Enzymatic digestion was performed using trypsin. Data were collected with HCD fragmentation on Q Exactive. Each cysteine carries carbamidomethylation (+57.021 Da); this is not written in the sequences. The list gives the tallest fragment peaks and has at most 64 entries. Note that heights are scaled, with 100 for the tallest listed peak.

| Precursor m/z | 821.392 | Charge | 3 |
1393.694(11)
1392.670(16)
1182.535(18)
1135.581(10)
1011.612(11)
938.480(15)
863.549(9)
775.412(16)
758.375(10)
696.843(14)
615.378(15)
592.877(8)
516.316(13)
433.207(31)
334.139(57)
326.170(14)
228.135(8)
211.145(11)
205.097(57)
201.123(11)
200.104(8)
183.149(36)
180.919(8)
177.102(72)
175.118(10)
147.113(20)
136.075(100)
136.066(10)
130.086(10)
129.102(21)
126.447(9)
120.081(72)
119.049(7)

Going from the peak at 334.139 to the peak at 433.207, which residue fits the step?
The match is valine (V): gap 99.068, residue mass 99.068.

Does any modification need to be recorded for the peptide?
The answer is no.

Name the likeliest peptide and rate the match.
GFEVIYMTEPIDEYCVQQLK
Certainty: very strong

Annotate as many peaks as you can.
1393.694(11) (unassigned)
1392.670(16) (y11)
1182.535(18) (y9)
1135.581(10) (unassigned)
1011.612(11) (unassigned)
938.480(15) (y7)
863.549(9) (unassigned)
775.412(16) (y6)
758.375(10) (y6-NH3)
696.843(14) (y11++)
615.378(15) (y5)
592.877(8) (unassigned)
516.316(13) (y4)
433.207(31) (b4)
334.139(57) (b3)
326.170(14) (internal-PID)
228.135(8) (internal-VQ)
211.145(11) (internal-PI)
205.097(57) (b2)
201.123(11) (unassigned)
200.104(8) (unassigned)
183.149(36) (internal-PI-CO)
180.919(8) (unassigned)
177.102(72) (a2)
175.118(10) (unassigned)
147.113(20) (y1)
136.075(100) (imm. Y)
136.066(10) (unassigned)
130.086(10) (y1-NH3)
129.102(21) (y1-H2O)
126.447(9) (unassigned)
120.081(72) (imm. F)
119.049(7) (unassigned)

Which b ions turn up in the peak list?
b2, b3 and b4.

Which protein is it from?
Hsp90 (TRIADDRAFT_57068, B3S0J1, Trichoplax adhaerens), residues 507 to 526.

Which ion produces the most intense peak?
You are looking at imm. Y at m/z 136.075, which corresponds to the immonium ion of tyrosine.

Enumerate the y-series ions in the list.
y1, y4, y5, y6, y7, y9 and y11.